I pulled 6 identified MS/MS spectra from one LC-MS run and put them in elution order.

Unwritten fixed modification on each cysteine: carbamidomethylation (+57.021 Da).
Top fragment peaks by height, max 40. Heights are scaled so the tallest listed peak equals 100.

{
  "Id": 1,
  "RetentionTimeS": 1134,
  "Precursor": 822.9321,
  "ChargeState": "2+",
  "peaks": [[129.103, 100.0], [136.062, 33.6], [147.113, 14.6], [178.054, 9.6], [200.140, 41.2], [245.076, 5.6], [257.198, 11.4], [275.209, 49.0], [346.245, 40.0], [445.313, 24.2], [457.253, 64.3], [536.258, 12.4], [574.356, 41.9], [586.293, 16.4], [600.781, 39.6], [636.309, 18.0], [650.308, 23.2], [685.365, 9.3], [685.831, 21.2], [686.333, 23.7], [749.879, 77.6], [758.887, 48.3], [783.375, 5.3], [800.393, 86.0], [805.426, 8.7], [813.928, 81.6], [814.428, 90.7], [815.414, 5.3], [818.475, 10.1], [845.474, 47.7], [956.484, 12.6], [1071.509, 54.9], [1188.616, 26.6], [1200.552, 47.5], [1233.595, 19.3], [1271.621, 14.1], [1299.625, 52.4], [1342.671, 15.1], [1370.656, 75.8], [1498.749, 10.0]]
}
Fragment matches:
| m/z | ion |
|---|---|
| 129.10 | y1-H2O |
| 147.11 | y1 |
| 200.14 | AK internal |
| 245.08 | DE internal |
| 257.20 | y2-H2O |
| 275.21 | y2 |
| 346.25 | y3 |
| 445.31 | y4 |
| 457.25 | b4 |
| 536.26 | b10²⁺ |
| 574.36 | y5 |
| 586.29 | b5 |
| 600.78 | b11²⁺ |
| 650.31 | b12²⁺ |
| 685.37 | b6 |
| 685.83 | b13²⁺ |
| 686.33 | b13²⁺ 13C |
| 749.88 | b14²⁺ |
| 800.39 | b7 |
| 813.93 | precursor-H2O²⁺ |
| 814.43 | precursor-H2O²⁺ 13C |
| 845.47 | y8 |
| 956.48 | b9 |
| 1071.51 | b10 |
| 1188.62 | y11 |
| 1200.55 | b11 |
| 1271.62 | a12 |
| 1299.63 | b12 |
| 1342.67 | a13 |
| 1370.66 | b13 |
| 1498.75 | b14 |
Hits:
- RKGDEVDGVDEVAKK 99%
Theoretical neutral mass: 1643.8479 Da
Measured neutral mass: 1643.850 Da

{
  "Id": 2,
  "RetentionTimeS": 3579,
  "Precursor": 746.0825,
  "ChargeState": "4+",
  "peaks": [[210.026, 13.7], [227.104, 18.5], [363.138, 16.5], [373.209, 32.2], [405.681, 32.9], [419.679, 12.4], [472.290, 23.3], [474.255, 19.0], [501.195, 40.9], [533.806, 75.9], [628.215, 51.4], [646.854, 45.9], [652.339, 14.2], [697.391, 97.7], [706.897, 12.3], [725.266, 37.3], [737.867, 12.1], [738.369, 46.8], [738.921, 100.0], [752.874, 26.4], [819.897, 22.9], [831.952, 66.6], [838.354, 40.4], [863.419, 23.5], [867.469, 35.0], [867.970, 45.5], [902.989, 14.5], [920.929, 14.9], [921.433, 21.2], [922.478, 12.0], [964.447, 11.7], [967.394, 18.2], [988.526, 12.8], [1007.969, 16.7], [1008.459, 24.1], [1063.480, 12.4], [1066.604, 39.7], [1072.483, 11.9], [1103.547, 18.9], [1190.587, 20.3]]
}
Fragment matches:
| m/z | ion |
|---|---|
| 363.14 | b6²⁺ |
| 373.21 | y3 |
| 419.68 | b7²⁺ |
| 474.26 | y4 |
| 628.22 | b5 |
| 652.34 | y12²⁺ |
| 725.27 | b6 |
| 738.37 | y14²⁺ |
| 819.90 | y15²⁺ |
| 838.35 | b7 |
| 863.42 | y16²⁺ |
| 920.93 | y17²⁺ |
| 921.43 | y17²⁺ 13C |
| 964.45 | y18²⁺ |
| 967.39 | b8 |
| 988.53 | y9 |
| 1007.97 | y19²⁺ |
| 1063.48 | y20-H2O²⁺ |
| 1072.48 | y20²⁺ |
| 1103.55 | y10 |
| 1190.59 | y11 |
Hits:
- CSHQDPIESSDSYGDLSDASDLKTPEK 99%
Theoretical neutral mass: 2980.2880 Da
Measured neutral mass: 2980.301 Da

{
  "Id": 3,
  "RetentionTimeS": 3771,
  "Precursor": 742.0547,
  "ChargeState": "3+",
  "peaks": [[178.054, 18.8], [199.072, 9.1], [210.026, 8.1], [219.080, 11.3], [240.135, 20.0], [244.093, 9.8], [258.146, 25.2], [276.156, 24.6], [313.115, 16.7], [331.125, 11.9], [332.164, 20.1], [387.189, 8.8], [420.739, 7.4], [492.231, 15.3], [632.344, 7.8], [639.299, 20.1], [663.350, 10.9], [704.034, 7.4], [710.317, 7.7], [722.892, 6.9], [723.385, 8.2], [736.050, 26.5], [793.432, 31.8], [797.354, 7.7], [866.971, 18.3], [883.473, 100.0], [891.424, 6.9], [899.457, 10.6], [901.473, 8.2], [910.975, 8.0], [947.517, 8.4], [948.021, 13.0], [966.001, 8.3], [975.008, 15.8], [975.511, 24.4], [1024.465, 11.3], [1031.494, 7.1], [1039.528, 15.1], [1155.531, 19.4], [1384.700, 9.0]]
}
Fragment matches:
| m/z | ion |
|---|---|
| 258.15 | y2-H2O |
| 276.16 | y2 |
| 313.12 | b4-H2O |
| 331.13 | b4 |
| 387.19 | y3-H2O |
| 420.74 | b8²⁺ |
| 492.23 | y4 |
| 639.30 | y5 |
| 663.35 | b13²⁺ |
| 736.05 | precursor-H2O³⁺ |
| 793.43 | b15²⁺ |
| 866.97 | b16²⁺ |
| 883.47 | y15²⁺ |
| 899.46 | y7 |
| 901.47 | b17-H2O²⁺ |
| 947.52 | y16²⁺ |
| 948.02 | y16²⁺ 13C |
| 966.00 | b18-H2O²⁺ |
| 975.01 | b18²⁺ |
| 975.51 | b18²⁺ 13C |
| 1039.53 | b19²⁺ |
| 1384.70 | y12 |
Hits:
- GGSEKPKRPVSAMFIFSEEK 90%
Theoretical neutral mass: 2223.1358 Da
Measured neutral mass: 2223.142 Da

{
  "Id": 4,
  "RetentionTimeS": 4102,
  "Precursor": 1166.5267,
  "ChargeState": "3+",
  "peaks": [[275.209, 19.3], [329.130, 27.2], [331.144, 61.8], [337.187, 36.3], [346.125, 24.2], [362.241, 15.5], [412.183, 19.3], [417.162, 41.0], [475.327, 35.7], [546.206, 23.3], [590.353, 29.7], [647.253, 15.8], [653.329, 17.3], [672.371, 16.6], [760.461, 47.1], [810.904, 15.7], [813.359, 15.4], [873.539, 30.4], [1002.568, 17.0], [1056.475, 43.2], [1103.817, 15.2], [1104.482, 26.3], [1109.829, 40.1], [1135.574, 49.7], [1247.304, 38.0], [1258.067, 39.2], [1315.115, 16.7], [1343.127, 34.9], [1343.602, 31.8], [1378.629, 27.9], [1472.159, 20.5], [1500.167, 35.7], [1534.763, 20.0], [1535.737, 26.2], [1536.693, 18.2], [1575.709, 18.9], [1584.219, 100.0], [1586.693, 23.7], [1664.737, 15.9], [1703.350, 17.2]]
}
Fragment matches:
| m/z | ion |
|---|---|
| 275.21 | y2 |
| 329.13 | CPA internal |
| 331.14 | b3 |
| 362.24 | y3 |
| 412.18 | PAGGE internal |
| 475.33 | y4 |
| 590.35 | y5 |
| 760.46 | y7 |
| 810.90 | y15²⁺ |
| 813.36 | b9 |
| 873.54 | y8 |
| 1056.48 | y33³⁺ |
| 1109.83 | y34³⁺ |
| 1258.07 | y25²⁺ |
| 1343.13 | y27²⁺ |
| 1378.63 | y28²⁺ |
| 1500.17 | y31²⁺ |
| 1575.71 | y33-NH3²⁺ |
| 1584.22 | y33²⁺ |
Hits:
- AVCPAGGEAGLGGCSSSTNGSSGGCEQELGLDLSKK 90%
Theoretical neutral mass: 3496.5505 Da
Measured neutral mass: 3496.558 Da

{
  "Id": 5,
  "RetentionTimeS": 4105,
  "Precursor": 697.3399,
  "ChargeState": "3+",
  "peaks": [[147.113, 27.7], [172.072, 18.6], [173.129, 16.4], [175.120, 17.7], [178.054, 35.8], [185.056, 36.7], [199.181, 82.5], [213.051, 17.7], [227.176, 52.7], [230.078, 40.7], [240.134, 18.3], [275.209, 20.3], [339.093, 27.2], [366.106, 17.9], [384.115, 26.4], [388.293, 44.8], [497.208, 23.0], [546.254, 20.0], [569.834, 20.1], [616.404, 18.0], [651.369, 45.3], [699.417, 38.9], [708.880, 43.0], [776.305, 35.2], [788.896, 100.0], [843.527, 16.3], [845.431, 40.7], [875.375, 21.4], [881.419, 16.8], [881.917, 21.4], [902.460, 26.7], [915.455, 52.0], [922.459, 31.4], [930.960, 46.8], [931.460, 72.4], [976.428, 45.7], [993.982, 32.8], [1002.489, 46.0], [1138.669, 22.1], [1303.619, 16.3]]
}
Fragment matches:
| m/z | ion |
|---|---|
| 147.11 | y1 |
| 172.07 | NG internal |
| 199.18 | IL-CO internal |
| 213.05 | b2-NH3 |
| 227.18 | IL internal |
| 230.08 | b2 |
| 275.21 | y2 |
| 384.12 | b4-NH3 |
| 388.29 | y3 |
| 569.83 | y10²⁺ |
| 616.40 | y5 |
| 651.37 | y11²⁺ |
| 708.88 | y12²⁺ |
| 788.90 | y13²⁺ |
| 843.53 | y7 |
| 845.43 | y14²⁺ |
| 902.46 | y15²⁺ |
| 922.46 | y16-NH3²⁺ |
| 1138.67 | y10 |
Hits:
- DNGNLCDYGTHNILDLKK 99%
Theoretical neutral mass: 2088.9899 Da
Measured neutral mass: 2088.998 Da

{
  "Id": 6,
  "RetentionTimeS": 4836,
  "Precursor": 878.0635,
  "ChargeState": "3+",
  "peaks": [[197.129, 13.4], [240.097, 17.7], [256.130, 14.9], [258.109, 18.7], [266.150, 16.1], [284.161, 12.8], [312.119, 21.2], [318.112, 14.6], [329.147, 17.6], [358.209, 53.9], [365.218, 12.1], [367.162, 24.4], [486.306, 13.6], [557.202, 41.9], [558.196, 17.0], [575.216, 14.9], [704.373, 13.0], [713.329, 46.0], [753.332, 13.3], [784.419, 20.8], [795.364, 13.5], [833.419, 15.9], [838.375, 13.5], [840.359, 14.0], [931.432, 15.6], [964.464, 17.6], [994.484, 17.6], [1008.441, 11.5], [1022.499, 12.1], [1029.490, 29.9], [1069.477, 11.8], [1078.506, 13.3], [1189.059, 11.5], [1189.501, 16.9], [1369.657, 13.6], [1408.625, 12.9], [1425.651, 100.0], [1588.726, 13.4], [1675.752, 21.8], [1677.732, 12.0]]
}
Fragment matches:
| m/z | ion |
|---|---|
| 197.13 | PV internal |
| 240.10 | b2-H2O |
| 258.11 | b2 |
| 266.15 | PVS-H2O internal |
| 284.16 | PVS internal |
| 312.12 | b3-NH3 |
| 318.11 | AMD internal |
| 329.15 | b3 |
| 358.21 | y3 |
| 486.31 | y4 |
| 557.20 | b5-H2O |
| 575.22 | b5 |
| 704.37 | y6 |
| 713.33 | y12²⁺ |
| 753.33 | b7-H2O |
| 833.42 | y7 |
| 838.38 | y14²⁺ |
| 840.36 | b8-H2O |
| 931.43 | y16²⁺ |
| 964.46 | y8 |
| 1029.49 | y18²⁺ |
| 1408.63 | y12-NH3 |
| 1425.65 | y12 |
| 1588.73 | y13 |
| 1675.75 | y14 |
Hits:
- QEAMDPVSVSYPSNYMESMKPNK 99%
Theoretical neutral mass: 2631.1655 Da
Measured neutral mass: 2631.169 Da

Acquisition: In terms of species, the sample is from Homo sapiens. Sample details: treatment: SP1 motif DNA; method: label-free; reduction/alkylation: DTT and iodoacetamide. Digest: trypsin. Tandem mass spectra were obtained by HCD.